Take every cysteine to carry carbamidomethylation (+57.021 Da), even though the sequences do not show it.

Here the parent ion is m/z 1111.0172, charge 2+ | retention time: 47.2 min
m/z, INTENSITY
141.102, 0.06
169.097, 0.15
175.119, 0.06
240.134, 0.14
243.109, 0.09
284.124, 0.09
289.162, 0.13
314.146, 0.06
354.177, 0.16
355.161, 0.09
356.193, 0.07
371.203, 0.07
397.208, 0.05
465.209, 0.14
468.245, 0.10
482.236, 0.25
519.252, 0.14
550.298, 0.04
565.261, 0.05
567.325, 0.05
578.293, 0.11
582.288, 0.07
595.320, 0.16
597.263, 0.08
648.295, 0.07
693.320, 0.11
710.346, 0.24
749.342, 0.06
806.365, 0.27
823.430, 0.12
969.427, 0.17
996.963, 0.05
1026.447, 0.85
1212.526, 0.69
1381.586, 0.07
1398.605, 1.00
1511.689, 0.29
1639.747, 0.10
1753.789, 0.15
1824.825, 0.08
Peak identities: 175.119 [y1+] | 289.162 [y2+] | 519.252 [y4+] | 648.295 [y5+] | 749.342 [y6+] | 806.365 [y7+] | 969.427 [y8+] | 1026.447 [y9+] | 1212.526 [y10+] | 1398.605 [y11+] | 1511.689 [y12+] | 1639.747 [y13+] | 1753.789 [y14+] | 1824.825 [y15+] | 996.963 [y17++] | 397.208 [b4+] | 468.245 [b5+] | 582.288 [b6+] | 710.346 [b7+] | 823.430 [b8+] | 1381.586 [y11-NH3+] | 565.261 [b6-NH3+] | 693.320 [b7-NH3+] | 141.102 [int PA-CO] | 169.097 [int PA] | 240.134 [int PAA] | 243.109 [int NQ] | 284.124 [int DPA] | 314.146 [int ANQ] | 354.177 [int PAAN] | 355.161 [int DPAA] | 356.193 [int NQI] | 482.236 [int PAANQ] | 595.320 [int PAANQI]
Matches:
  IDPAANQIWWGYGTETENR, near certain
Modified residues: none
Chemical formula: C99H141N27O32
Calculated monoisotopic mass: 2220.0236 Da
Backbone bonds with an ion: 15 of 18
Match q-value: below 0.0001

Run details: The sample analysed here came from Prevotella intermedia ATCC 25611 = DSM 20706. Sample details: strain: ATCC 25611. Proteins were subjected to digestion with trypsin. The data come from Orbitrap Fusion Lumos.